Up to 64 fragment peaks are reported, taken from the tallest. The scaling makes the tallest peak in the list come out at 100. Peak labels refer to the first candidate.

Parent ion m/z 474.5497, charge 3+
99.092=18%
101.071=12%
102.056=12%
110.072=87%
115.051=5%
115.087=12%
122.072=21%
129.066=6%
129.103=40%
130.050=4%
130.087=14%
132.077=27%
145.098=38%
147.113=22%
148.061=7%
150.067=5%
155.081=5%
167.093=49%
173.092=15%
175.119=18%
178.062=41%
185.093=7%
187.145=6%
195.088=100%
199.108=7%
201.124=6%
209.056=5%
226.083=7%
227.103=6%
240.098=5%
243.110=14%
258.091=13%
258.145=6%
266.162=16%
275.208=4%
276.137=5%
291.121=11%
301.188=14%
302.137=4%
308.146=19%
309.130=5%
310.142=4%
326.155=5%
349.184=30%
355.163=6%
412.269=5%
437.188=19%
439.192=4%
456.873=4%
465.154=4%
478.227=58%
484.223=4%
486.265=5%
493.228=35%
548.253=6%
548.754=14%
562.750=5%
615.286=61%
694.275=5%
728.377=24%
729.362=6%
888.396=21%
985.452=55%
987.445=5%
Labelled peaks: 175.119 y1 +R, 349.184 y3 +SS, 478.227 y4 +E, 615.286 y5 +H, 308.146 y5(2+), 728.377 y6 +I, 888.396 y7 +C(+57.02), 985.452 y8 +P, 493.228 y8(2+), 195.088 b2 +GH, 309.130 b3 +N, 437.188 b4 +Q, 694.275 b6 +PC(+57.02), 484.223 y8-H2O(2+), 548.253 y9-H2O(2+), 291.121 b3-H2O, 167.093 a2, 243.110 int. NQ, 258.091 int. PC(+57.02), 101.071 imm(Q), 102.056 imm(E), 110.072 imm(H)
Peptide matches:
1. GHNQPC(+57.02)IHESSR (near certain)
Modifications: carbamidomethylation on C6 | Chemical formula: C56H88N22O20S | Precursor error: +0.5 ppm | Explained intensity: 60% | Observed mass: 1420.627 Da | Order taken from the database: G1-H2

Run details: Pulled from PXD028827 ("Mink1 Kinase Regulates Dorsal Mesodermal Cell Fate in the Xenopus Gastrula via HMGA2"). Species: Xenopus tropicalis. The sample: material: whole embryo lysate, soluble fraction; genotype: mink1 crispant; treatment: Cas9 with mink1 sgRNA injection; time: stage 12. Instrument: LTQ Orbitrap Elite.